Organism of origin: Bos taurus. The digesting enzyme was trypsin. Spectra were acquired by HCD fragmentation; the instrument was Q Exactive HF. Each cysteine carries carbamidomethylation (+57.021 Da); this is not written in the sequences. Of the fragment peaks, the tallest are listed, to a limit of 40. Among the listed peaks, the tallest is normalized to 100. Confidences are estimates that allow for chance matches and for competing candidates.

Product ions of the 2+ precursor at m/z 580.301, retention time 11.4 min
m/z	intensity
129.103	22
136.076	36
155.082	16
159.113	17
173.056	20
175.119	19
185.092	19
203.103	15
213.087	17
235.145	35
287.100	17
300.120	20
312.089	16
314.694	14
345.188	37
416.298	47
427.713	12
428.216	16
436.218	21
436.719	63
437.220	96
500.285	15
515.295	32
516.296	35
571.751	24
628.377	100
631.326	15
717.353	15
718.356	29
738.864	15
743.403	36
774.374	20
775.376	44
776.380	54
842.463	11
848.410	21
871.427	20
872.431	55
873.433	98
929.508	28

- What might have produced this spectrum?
  ETSVDPDLRK
Est. probability: 0.99

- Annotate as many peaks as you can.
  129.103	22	y1-H2O
136.076	36	unassigned
155.082	16	unassigned
159.113	17	unassigned
173.056	20	unassigned
175.119	19	unassigned
185.092	19	unassigned
203.103	15	a2
213.087	17	b2-H2O
235.145	35	unassigned
287.100	17	unassigned
300.120	20	b3-H2O
312.089	16	unassigned
314.694	14	y5++
345.188	37	unassigned
416.298	47	y3
427.713	12	unassigned
428.216	16	unassigned
436.218	21	unassigned
436.719	63	unassigned
437.220	96	unassigned
500.285	15	unassigned
515.295	32	unassigned
516.296	35	unassigned
571.751	24	unassigned
628.377	100	y5
631.326	15	unassigned
717.353	15	unassigned
718.356	29	unassigned
738.864	15	unassigned
743.403	36	y6
774.374	20	unassigned
775.376	44	unassigned
776.380	54	unassigned
842.463	11	y7
848.410	21	unassigned
871.427	20	unassigned
872.431	55	unassigned
873.433	98	unassigned
929.508	28	y8

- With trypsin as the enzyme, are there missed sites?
  The sequence shows 1: after R9.

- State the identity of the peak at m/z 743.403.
  m/z: 743.403 | Ion: y6 | Description: the last 6 residues (DPDLRK), charge 1+

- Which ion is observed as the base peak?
  That's y5 at m/z 628.377, in other words the last 5 residues (PDLRK), charge 1+.

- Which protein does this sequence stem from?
  Sepiapterin reductase (SPR, Q17QK8), residues 217 to 226.